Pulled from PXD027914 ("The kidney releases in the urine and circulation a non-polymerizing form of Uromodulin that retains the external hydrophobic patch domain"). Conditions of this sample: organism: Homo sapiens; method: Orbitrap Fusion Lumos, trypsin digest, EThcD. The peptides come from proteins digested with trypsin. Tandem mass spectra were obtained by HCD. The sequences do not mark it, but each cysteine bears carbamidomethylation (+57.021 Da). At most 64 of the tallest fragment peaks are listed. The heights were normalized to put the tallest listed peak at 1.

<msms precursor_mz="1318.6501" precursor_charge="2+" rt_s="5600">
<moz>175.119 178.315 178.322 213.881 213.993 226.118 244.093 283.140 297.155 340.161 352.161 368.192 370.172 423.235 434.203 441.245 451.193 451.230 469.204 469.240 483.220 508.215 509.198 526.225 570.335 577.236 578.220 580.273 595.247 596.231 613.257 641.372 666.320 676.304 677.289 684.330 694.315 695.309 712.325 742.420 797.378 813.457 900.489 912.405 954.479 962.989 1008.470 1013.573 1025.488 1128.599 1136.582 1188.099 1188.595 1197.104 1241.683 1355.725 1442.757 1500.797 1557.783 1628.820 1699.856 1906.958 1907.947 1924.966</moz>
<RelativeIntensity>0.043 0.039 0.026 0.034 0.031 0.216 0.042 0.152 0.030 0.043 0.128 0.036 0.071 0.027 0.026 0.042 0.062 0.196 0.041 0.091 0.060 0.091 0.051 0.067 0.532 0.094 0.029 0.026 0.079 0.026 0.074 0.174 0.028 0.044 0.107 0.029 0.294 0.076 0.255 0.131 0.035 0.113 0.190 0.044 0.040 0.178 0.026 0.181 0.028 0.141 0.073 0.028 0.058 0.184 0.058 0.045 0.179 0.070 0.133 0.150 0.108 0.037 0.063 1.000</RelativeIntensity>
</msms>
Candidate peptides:
* ENPQGSVPQAADSNLDLSATAPGQLR (0.99)
Modifications: none
Elemental formula: C109H178N34O42
Theoretical neutral mass: 2635.2838 Da
Mass error: +0.7 ppm
Matched intensity: 82%
Backbone bonds with an ion: 19 of 25
Observed mass: 2635.286 Da
Labelled peaks: y19 = 1924.966, y5 = 570.335, b7-H2O = 694.315, b7 = 712.325, PQ internal = 226.118, y9 = 900.489, y24²⁺ = 1197.104, y10 = 1013.573, y14 = 1442.757, y19²⁺ = 962.989, y6 = 641.372, PQG internal = 283.140, y16 = 1628.820, y11 = 1128.599, y15 = 1557.783, y7 = 742.420, y8 = 813.457, y17 = 1699.856, b5-H2O = 508.215, PQGSV internal = 469.240, b6-H2O = 595.247, b6 = 613.257, PQGS internal = 370.172, b5 = 526.225, y19-NH3 = 1907.947, b4-H2O = 451.193, PQAAD internal = 483.220, y24-NH3²⁺ = 1188.595, y12 = 1241.683, b5-NH3 = 509.198, y13 = 1355.725, y1 = 175.119, NPQ internal = 340.161, b2 = 244.093, b4 = 469.204, y19-NH3²⁺ = 954.479, y19-H2O = 1906.958, PQAA internal = 368.192, PQA internal = 297.155, a7 = 684.330, y24-H2O²⁺ = 1188.099, b6-NH3 = 596.231, b10 = 1008.470